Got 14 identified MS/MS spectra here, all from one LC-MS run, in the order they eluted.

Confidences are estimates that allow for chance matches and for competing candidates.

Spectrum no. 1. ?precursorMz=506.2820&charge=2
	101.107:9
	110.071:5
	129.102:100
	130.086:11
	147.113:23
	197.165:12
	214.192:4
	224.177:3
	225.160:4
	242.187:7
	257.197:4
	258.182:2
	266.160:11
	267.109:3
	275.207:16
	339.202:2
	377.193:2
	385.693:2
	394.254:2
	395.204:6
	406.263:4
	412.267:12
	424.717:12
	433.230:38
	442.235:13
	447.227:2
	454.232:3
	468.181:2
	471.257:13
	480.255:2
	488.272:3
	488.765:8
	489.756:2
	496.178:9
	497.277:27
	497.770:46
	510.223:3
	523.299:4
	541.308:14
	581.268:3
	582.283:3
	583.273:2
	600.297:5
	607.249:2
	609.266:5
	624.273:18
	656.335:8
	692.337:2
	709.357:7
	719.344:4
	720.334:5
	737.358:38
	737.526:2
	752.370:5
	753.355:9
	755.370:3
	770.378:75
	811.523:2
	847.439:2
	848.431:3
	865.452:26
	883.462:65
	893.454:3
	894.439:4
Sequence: KINDEHKK
Assignment confidence: firm
Modified residues: none | Calculated mass: 1010.5509 Da | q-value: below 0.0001 | Taxon: Akkermansia muciniphila | Precursor neutral mass: 1010.549 Da
Marked peaks: y1-H2O 129.102 | y6 770.378 | y7 883.462 | precursor-NH3++ 497.770 | b7++ 433.230 | b6 737.358 | precursor-H2O++ 497.277 | b7 865.452 | y1 147.113 | y2 275.207 | y4 541.308 | y7++ 442.235 | b4 471.257 | b7-NH3++ 424.717 | y3 412.267 | internal HK 266.160 | y1-NH3 130.086 | a1 101.107 | internal NDEH 496.178 | y6-NH3 753.355 | y5 656.335 | b2 242.187 | internal EHK 395.204 | b5 600.297 | imm(H) 110.071 | y6-H2O 752.370 | b6-NH3 720.334 | a2 214.192 | b6-H2O 719.344 | y2-H2O 257.197 | b2-NH3 225.160 | y4-H2O 523.299 | internal EH 267.109 | b2-H2O 224.177 | b4-NH3 454.232 | b7-NH3 848.431 | b5-H2O 582.283 | b5-NH3 583.273 | y6++ 385.693 | b3-NH3 339.202 | internal EHK-H2O 377.193 | b7-H2O 847.439 | y3-H2O 394.254 | y2-NH3 258.182

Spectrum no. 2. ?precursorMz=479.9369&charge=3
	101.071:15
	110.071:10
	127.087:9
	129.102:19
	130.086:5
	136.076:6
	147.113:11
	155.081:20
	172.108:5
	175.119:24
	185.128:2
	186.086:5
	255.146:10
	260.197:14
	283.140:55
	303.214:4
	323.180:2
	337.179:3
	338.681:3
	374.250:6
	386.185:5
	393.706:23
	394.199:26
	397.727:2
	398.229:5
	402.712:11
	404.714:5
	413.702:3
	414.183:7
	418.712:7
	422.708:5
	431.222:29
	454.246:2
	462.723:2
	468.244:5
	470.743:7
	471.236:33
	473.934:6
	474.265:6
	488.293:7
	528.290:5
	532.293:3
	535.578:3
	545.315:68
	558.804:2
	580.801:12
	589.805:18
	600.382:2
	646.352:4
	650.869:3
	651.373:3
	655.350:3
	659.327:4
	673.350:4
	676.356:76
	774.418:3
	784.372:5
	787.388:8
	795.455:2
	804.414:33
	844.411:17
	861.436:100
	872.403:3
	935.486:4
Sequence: HLREHYVKDLK
Assignment confidence: firm
Modified residues: none | Calculated mass: 1436.7888 Da | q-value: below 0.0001 | Taxon: Akkermansia muciniphila | Precursor neutral mass: 1436.789 Da
Marked peaks: y1-H2O 129.102 | b9++ 589.805 | y2 260.197 | b9-H2O++ 580.801 | y1 147.113 | imm(H) 110.071 | b6++ 418.712 | precursor-NH3+++ 474.265 | precursor-H2O+++ 473.934 | imm(Y) 136.076 | y1-NH3 130.086 | b7++ 468.244 | b5 673.350 | b10++ 646.352 | b7 935.486 | b5++ 337.179 | b5-H2O 655.350 | b8++ 532.293 | y10++ 13C 651.373 | y10++ 650.869

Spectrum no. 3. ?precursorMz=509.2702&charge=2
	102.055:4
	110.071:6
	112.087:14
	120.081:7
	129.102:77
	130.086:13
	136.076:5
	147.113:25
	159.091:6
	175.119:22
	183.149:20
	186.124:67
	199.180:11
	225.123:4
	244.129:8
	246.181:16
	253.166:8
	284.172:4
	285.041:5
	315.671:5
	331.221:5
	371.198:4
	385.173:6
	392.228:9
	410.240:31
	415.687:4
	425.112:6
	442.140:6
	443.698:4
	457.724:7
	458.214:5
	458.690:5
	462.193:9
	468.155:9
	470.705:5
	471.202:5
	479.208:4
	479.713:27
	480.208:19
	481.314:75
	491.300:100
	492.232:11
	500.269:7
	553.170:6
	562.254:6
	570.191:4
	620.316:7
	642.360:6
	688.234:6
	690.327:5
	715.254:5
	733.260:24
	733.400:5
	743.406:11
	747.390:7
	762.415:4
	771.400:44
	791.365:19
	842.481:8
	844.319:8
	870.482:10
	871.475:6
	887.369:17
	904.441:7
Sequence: LITQENSGR
Assignment confidence: good
Modified residues: none | Calculated mass: 1016.5251 Da | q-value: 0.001 | Taxon: Akkermansia muciniphila | Precursor neutral mass: 1016.526 Da
Marked peaks: y1 175.119 | y7 791.365 | imm(R-NH3) 112.087 | a2 199.180 | y8 904.441 | precursor-H2O++ 500.269 | y5 562.254 | y6 690.327 | imm(E) 102.055

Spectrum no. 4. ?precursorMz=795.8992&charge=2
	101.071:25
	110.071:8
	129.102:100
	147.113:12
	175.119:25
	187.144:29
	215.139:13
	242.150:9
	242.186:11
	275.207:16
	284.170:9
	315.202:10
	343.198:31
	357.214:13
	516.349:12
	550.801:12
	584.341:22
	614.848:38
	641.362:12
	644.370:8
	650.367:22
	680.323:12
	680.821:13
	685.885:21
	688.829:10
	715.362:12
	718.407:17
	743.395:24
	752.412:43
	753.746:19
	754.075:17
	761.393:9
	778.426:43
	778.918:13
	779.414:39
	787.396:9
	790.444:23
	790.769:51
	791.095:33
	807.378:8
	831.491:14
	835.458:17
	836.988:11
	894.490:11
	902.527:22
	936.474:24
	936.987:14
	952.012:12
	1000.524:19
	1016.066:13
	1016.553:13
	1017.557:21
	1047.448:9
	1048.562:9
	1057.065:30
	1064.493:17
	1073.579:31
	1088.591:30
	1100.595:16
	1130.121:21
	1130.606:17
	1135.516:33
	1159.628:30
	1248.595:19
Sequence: TLQLAQECYEKHK
Assignment confidence: firm
Modified residues: none | Calculated mass: 1589.7872 Da | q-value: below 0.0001 | Taxon: Akkermansia muciniphila | Precursor neutral mass: 1589.784 Da
Marked peaks: y1-H2O 129.102 | y9 1135.516 | b3 343.198 | a2 187.144 | imm(Q) 101.071 | y10 1248.595 | y8 1064.493 | b2 215.139 | y11-NH3++ 13C 680.821 | y1 147.113 | y11-NH3++ 680.323 | a3 315.202 | y11++ 688.829 | precursor-NH3++ 787.396 | y8-NH3 1047.448 | y2 284.170 | imm(H) 110.071 | y6 807.378

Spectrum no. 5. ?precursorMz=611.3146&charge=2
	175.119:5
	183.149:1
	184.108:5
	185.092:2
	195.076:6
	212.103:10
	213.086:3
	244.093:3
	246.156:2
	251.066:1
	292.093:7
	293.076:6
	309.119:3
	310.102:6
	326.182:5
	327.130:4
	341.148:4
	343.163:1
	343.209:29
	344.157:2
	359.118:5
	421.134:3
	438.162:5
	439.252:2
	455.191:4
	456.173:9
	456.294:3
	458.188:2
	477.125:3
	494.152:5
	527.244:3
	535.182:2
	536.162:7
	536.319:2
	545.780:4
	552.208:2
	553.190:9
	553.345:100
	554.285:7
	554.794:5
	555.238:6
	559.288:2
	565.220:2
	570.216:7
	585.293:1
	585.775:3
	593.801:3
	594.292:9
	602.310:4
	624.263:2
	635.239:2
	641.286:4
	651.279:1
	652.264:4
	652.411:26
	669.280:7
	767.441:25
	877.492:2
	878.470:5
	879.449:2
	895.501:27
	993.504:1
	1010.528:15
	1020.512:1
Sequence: NPDQDVPIPAR
Assignment confidence: firm
Modified residues: none | Calculated mass: 1220.6149 Da | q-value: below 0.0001 | Taxon: Akkermansia muciniphila | Precursor neutral mass: 1220.615 Da
Marked peaks: y5 553.345 | y3 343.209 | y8 895.501 | y6 652.411 | y7 767.441 | y9 1010.528 | b2 212.103 | b5-NH3 553.190 | internal PDQD 456.173 | b5 570.216 | b6 669.280 | b3-NH3 310.102 | internal PDQDV 555.238 | b2-NH3 195.076 | y3-NH3 326.182 | internal DQD 359.118 | y1 175.119 | y8-NH3 878.470 | b4-NH3 438.162 | a2 184.108 | internal PDQ 341.148 | precursor-H2O++ 602.310 | b6-NH3 652.264 | b4 455.191 | b3 327.130 | a6 641.286 | y10-NH3++ 545.780 | internal PD 213.086 | b3-H2O 309.119 | internal DQ 244.093 | y4 456.294 | internal PD-CO 185.092 | y8-H2O++ 439.252 | b5-H2O 552.208 | y5-NH3 536.319 | y8-H2O 877.492 | y2 246.156 | internal DQDV 458.188 | internal QDV 343.163 | y9-NH3 993.504 | b6-H2O 651.279

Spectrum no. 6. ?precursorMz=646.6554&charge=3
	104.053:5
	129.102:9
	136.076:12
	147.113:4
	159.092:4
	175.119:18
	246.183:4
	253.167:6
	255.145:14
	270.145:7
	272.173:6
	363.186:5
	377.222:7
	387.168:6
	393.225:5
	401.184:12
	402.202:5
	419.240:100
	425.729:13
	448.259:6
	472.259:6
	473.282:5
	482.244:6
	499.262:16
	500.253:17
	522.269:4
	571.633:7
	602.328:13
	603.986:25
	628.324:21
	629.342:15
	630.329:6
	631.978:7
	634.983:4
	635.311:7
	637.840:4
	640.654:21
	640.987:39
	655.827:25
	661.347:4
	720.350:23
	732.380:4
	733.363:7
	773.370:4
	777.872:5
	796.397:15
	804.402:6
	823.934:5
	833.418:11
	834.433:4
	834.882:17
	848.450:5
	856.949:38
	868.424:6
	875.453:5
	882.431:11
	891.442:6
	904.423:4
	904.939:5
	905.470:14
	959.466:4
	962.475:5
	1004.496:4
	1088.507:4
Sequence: IRNDEPAYETAREFAR
Assignment confidence: firm
Modified residues: none | Calculated mass: 1936.9391 Da | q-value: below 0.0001 | Taxon: Akkermansia muciniphila | Precursor neutral mass: 1936.944 Da
Marked peaks: precursor-NH3+++ 640.987 | y11++ 655.827 | y12++ 720.350 | precursor-H2O+++ 640.654 | y1 175.119 | y14++ 834.882 | b4 499.262 | b7 796.397 | y7++ 425.729 | imm(Y) 136.076 | b15++ 882.431 | y7-NH3 833.418 | b2-NH3 253.167 | b4-NH3 482.244 | b6++ 363.186 | y8-NH3 962.475 | y13++ 777.872 | y3 393.225 | y5-NH3 661.347 | b13++ 773.370 | b8 959.466 | y6-NH3 732.380 | b9 1088.507 | y4 522.269 | y15-NH3++ 904.423
Probably mixed in: QYGSEKLKEAAMEQVAR (3+), giving y4 473.282 | y5 602.328 | y6 733.363 | y7 804.402

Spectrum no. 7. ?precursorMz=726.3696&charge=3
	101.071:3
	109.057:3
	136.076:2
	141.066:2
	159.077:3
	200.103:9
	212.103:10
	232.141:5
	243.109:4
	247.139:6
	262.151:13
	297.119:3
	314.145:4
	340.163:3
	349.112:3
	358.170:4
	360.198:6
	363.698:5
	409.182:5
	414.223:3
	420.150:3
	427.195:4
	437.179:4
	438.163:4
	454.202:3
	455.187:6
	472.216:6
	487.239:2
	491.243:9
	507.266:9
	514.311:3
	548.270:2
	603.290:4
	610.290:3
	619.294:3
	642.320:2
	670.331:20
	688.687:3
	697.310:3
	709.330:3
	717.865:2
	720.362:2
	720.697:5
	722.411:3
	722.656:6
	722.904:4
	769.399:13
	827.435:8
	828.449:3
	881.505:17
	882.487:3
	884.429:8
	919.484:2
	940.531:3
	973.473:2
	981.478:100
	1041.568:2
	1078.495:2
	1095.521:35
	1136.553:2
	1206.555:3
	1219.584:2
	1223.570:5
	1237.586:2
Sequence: NPEAYRELYTITPDKNPR
Assignment confidence: good
Modified residues: none | Calculated mass: 2176.0913 Da | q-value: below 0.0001 | Taxon: Akkermansia muciniphila | Precursor neutral mass: 2176.087 Da
Marked peaks: b2 212.103 | y7 827.435 | y6++ 363.698 | precursor-NH3+++ 720.697 | b10-H2O++ 610.290 | y4 514.311 | y7++ 414.223 | b10++ 619.294 | y8 940.531 | precursor-H2O+++ 720.362 | imm(Y) 136.076 | b10 1237.586 | b8 973.473 | y9 1041.568 | b9 1136.553 | b10-H2O 1219.584 | b8++ 487.239
Probably mixed in: GTAQNPDVYFQGR (2+), giving b2 159.077 | y2 232.141 | b4 358.170 | y3 360.198 | b5 472.216 | y4 507.266 | y5 670.331 | y6 769.399 | y7 884.429 | y8 981.478 | y9 1095.521

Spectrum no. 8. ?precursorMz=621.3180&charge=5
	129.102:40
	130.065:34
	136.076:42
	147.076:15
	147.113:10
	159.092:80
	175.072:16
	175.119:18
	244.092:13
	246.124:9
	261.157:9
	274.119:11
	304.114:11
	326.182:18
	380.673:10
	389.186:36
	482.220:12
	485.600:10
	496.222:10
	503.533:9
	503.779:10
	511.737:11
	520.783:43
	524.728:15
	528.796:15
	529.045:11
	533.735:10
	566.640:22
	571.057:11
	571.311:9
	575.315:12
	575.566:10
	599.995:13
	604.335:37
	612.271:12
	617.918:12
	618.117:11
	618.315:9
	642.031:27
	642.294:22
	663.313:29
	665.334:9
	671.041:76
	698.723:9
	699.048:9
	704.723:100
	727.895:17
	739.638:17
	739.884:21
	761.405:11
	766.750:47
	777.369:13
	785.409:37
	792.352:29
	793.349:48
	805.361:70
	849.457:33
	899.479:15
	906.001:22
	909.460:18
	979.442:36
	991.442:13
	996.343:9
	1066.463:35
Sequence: AQRDNGYWTSLLKDSQAKPERLNQQR
Assignment confidence: good
Modified residues: none | Calculated mass: 3101.5755 Da | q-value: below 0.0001 | Taxon: Akkermansia muciniphila | Precursor neutral mass: 3101.554 Da
Marked peaks: y18+++ 704.723 | imm(W) 159.092 | y17+++ 671.041 | b7 805.361 | y19+++ 766.750 | y8++ 520.783 | imm(Y) 136.076 | y15+++ 604.335 | y13++ 785.409 | y14++ 849.457 | y16+++ 642.031 | y14+++ 566.640 | y15++ 906.001 | b6 642.294 | y1 175.119 | y12++ 727.895 | a7 777.369 | b8 991.442 | precursor-NH3^5 617.918 | precursor-NH3^5 13C 618.117 | y12+++ 485.600 | b8++ 496.222 | precursor-NH3^5 13C2 618.315

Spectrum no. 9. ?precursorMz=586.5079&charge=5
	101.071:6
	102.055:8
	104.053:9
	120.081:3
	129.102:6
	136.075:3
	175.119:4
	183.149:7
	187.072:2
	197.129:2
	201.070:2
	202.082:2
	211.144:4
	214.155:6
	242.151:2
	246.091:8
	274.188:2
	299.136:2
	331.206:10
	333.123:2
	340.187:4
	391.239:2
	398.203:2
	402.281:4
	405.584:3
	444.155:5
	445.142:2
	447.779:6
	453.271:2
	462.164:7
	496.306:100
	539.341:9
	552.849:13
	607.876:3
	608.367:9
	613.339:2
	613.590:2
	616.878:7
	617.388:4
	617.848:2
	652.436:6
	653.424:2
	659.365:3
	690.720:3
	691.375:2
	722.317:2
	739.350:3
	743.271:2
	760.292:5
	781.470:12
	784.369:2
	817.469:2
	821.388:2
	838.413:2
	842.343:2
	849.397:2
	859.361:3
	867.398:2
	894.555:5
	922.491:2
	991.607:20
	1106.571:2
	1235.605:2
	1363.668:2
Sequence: MNSEPSNVVKFYNGEQIPLELHKVR
Assignment confidence: firm
Modified residues: none | Calculated mass: 2927.4964 Da | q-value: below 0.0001 | Taxon: Akkermansia muciniphila | Precursor neutral mass: 2927.503 Da
Marked peaks: y8++ 496.306 | y8 991.607 | y9++ 552.849 | y6 781.470 | y8+++ 331.206 | y10-NH3++ 608.367 | imm(M) 104.053 | y4 539.341 | imm(E) 102.055 | b2 246.091 | y10++ 616.878 | internal IP-CO 183.149 | b4 462.164 | y7++ 447.779 | imm(Q) 101.071 | internal QI-CO 214.155 | y7 894.555 | b7 760.292 | b4-H2O 444.155 | internal IP 211.144 | y1 175.119 | internal PLE 340.187 | y3 402.281 | imm(F) 120.081 | y10-H2O++ 607.876 | imm(Y) 136.075 | y17+++ 690.720 | b8 859.361 | y6++ 391.239 | internal PSNV 398.203 | y2 274.188 | b3 333.123 | internal NS 202.082 | internal GE 187.072 | internal QI 242.151 | b4-NH3 445.142 | b8-NH3 842.343 | internal IPLE 453.271 | b7-NH3 743.271 | b14++ 784.369 | internal PSN 299.136

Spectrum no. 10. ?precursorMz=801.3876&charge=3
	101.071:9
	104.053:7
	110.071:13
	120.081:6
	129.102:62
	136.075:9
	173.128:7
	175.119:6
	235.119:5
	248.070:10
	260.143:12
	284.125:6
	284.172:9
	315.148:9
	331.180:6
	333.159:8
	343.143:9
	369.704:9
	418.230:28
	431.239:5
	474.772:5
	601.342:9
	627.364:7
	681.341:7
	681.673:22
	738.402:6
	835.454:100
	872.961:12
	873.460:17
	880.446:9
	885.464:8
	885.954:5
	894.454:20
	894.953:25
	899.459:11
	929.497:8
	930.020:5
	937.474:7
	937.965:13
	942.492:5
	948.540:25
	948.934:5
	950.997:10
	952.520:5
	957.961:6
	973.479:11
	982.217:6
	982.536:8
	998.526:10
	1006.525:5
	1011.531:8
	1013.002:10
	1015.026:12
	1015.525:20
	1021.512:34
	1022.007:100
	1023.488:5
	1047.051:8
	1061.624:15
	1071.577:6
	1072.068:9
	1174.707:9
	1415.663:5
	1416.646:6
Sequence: GCSIPADLESELRDTGMPVFHK
Assignment confidence: good
Modified residues: none | Calculated mass: 2401.1406 Da | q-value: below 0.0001 | Taxon: Akkermansia muciniphila | Precursor neutral mass: 2401.141 Da
Marked peaks: y1-H2O 129.102 | y18++ 1021.512 | imm(H) 110.071 | y8-NH3 899.459 | y18-NH3++ 1013.002 | b3 248.070 | b4-H2O 343.143 | y2 284.172 | y16++ 937.474 | y5 627.364 | imm(M) 104.053 | imm(F) 120.081 | y3 431.239

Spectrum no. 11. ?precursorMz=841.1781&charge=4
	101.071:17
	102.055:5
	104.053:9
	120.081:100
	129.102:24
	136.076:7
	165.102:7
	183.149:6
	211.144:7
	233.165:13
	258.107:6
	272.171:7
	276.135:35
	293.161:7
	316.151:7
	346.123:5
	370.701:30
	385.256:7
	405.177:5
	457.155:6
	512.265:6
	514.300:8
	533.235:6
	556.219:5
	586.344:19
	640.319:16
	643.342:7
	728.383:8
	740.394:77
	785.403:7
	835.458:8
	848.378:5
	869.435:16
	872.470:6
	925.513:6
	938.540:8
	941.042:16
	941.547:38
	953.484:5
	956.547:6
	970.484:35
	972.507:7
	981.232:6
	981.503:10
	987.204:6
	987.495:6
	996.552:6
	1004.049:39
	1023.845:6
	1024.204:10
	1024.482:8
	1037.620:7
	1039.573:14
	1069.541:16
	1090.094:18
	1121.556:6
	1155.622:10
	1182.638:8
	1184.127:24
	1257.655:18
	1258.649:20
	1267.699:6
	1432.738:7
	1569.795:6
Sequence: GAFQETDVFGMTAPIVKHSYLVTEPEELPR
Assignment confidence: firm
Modified residues: none | Calculated mass: 3360.6700 Da | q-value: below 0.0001 | Taxon: Akkermansia muciniphila | Precursor neutral mass: 3360.683 Da
Marked peaks: imm(F) 120.081 | y6 740.394 | y17++ 1004.049 | y8 970.484 | b3 276.135 | y6++ 370.701 | y21++ 1184.127 | y19++ 1090.094 | y22++ 1257.655 | a2 101.071 | y9 1069.541 | y7 869.435 | y18++ 1039.573 | y20++ 1155.622 | imm(M) 104.053 | y4 514.300 | y10 1182.638 | y13++ 785.403 | internal PI 211.144 | imm(Y) 136.076 | internal TDV 316.151 | y3 385.256 | y5 643.342 | y12 1432.738 | y2 272.171 | internal PI-CO 183.149 | internal QE 258.107 | b5 533.235 | y13 1569.795 | imm(E) 102.055 | internal FQE 405.177 | b8 848.378 | internal ETD 346.123

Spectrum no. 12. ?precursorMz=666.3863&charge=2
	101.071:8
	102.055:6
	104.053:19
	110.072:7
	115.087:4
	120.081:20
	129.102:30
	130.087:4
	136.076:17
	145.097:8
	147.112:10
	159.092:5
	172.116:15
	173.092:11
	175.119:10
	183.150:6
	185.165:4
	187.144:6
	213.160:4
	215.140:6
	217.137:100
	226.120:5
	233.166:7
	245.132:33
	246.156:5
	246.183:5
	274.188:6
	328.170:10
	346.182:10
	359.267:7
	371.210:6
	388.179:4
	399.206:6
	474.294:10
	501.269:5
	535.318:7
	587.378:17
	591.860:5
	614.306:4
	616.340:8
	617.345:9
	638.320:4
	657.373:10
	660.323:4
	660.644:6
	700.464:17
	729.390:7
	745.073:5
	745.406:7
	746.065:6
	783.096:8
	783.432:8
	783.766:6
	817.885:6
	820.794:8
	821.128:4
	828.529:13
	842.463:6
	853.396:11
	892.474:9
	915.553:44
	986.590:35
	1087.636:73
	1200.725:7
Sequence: MLTASQILDLVK
Assignment confidence: firm
Modified residues: none | Calculated mass: 1330.7530 Da | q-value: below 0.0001 | Taxon: Akkermansia muciniphila | Precursor neutral mass: 1330.758 Da
Marked peaks: a2 217.137 | y10 1087.636 | y8 915.553 | y9 986.590 | b2 245.132 | y1-H2O 129.102 | imm(M) 104.053 | y5 587.378 | y6 700.464 | y7 828.529 | internal TA 173.092 | y1 147.112 | y4 474.294 | precursor-H2O++ 657.373 | b3 346.182 | b3-H2O 328.170 | internal TA-CO 145.097 | imm(Q) 101.071 | y3 359.267 | y10-H2O++ 535.318 | y11 1200.725 | internal LT-CO 187.144 | b4-H2O 399.206 | internal LT 215.140 | y2 246.183 | y11-H2O++ 591.860 | internal LV-CO 185.165 | internal LV 213.160 | b6-H2O 614.306 | y1-NH3 130.087

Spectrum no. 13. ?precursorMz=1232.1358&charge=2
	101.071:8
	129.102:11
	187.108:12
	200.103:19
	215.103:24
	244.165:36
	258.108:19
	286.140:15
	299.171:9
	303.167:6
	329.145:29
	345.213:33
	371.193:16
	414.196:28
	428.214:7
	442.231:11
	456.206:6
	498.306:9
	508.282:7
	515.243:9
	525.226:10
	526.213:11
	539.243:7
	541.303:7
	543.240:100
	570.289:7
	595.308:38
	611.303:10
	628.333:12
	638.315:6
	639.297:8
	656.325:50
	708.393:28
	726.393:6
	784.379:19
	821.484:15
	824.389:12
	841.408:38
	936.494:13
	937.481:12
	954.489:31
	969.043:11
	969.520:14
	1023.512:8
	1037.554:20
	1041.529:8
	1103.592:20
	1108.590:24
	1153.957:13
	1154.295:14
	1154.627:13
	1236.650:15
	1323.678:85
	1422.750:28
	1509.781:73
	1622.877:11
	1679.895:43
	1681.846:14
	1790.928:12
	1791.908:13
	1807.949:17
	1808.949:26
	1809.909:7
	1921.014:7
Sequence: DVAQEIQGLSVSQATDILSYTPK
Assignment confidence: firm
Modified residues: none | Calculated mass: 2462.2540 Da | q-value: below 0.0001 | Taxon: Akkermansia muciniphila | Precursor neutral mass: 2462.257 Da
Marked peaks: b5 543.240 | y12 1323.678 | y14 1509.781 | b6 656.325 | y16 1679.895 | b8 841.408 | y5 595.308 | y2 244.165 | y3 345.213 | b9 954.489 | internal AQE 329.145 | y6 708.393 | y13 1422.750 | b4 414.196 | y17 13C 1808.949 | b2 215.103 | y10 1108.590 | y9 1037.554 | internal AQ 200.103 | internal QE 258.108 | b7 784.379 | y17 1807.949 | internal QEI 371.193 | y7 821.484 | y11 1236.650 | b3 286.140 | y8 936.494 | a2 187.108 | y17-NH3 1790.928 | a6 628.333 | y15 1622.877 | b5-NH3 526.213 | internal AQEI 442.231 | y1-H2O 129.102 | b5-H2O 525.226 | internal VAQ 299.171 | a5 515.243 | b10-H2O 1023.512 | b6-NH3 639.297 | imm(Q) 101.071 | b10 1041.529 | internal VAQE 428.214 | y4 508.282 | y18 1921.014 | b6-H2O 638.315

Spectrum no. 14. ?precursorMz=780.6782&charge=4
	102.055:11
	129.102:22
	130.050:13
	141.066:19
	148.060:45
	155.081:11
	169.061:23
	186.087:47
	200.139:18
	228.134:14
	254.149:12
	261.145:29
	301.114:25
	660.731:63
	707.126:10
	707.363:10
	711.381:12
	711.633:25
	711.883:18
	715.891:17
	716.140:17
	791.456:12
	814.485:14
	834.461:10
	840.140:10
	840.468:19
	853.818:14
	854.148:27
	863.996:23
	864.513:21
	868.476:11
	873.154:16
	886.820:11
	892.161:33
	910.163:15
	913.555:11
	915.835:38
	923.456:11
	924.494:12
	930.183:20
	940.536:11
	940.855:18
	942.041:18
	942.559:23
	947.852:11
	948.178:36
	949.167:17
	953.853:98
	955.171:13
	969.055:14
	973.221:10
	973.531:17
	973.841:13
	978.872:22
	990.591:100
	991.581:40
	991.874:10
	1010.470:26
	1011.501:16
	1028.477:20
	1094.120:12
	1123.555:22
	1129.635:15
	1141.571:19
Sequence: ANDSTLAHLVVAAKTELEKIREQVQNIE
Assignment confidence: good
Modified residues: none | Calculated mass: 3118.6622 Da | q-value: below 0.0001 | Taxon: Akkermansia muciniphila | Precursor neutral mass: 3118.684 Da
Marked peaks: b26+++ 953.853 | b2 186.087 | y1 148.060 | b25+++ 915.835 | y2 261.145 | b3 301.114 | b2-NH3 169.061 | y26+++ 978.872 | b24+++ 873.154 | y1-H2O 130.050 | imm(E) 102.055 | b9 923.456 | y25+++ 940.536

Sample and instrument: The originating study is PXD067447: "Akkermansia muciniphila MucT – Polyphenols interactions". Sample species: Akkermansia muciniphila ATCC BAA-835. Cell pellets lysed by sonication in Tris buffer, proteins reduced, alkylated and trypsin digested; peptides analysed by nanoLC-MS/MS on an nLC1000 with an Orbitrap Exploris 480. The sample: strain: MucT (ATCC BAA-835); material: cells; medium: basal medium; treatment: vehicle control; time: 12 h. Protease for the digest: trypsin. The peptide ions were fragmented by HCD; the mass spectrometer was Orbitrap Exploris 480.